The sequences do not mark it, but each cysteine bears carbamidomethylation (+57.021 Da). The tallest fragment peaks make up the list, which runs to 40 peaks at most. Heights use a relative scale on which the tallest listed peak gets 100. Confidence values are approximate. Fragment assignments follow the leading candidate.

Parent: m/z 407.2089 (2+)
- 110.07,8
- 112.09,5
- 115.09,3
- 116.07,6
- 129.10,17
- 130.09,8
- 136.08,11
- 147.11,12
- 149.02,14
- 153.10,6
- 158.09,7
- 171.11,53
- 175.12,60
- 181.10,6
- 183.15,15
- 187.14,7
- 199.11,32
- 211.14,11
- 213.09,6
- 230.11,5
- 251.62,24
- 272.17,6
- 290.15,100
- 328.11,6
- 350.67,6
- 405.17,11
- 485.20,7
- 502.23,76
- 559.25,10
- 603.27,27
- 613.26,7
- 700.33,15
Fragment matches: 175.12 -> y1 +R, 290.15 -> y2 +D, 405.17 -> y3 +D, 502.23 -> y4 +P, 251.62 -> y4++, 603.27 -> y5 +T, 700.33 -> y6 +P, 350.67 -> y6++, 211.14 -> b2 +LP, 158.09 -> y1-NH3, 485.20 -> y4-NH3, 183.15 -> a2, 171.11 -> internal PT-CO, 181.10 -> internal PT-H2O, 199.11 -> internal PT, 213.09 -> internal PD, 328.11 -> internal PDD, 112.09 -> imm(R-NH3)
Leading candidate: LPTPDDR
Confidence: high
Runners-up: none
Mods: none; Precursor error: +0.5 ppm; Measured neutral mass: 812.403 Da; Stretches of unproven order: none

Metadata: Sample organism: Rattus norvegicus. The study defines the protein composition of scent marks deposited by female rats and compares it with voided urine and clitoral gland extracts to identify the tissue origin of scent proteins. Samples come from Brown Norway and Wistar Han laboratory females and from wild-caught females, and were analysed by label-free quantitative proteomics. Experimental condition: method: nanoLC-MS/MS, data-dependent acquisition, label-free. The protease here was trypsin.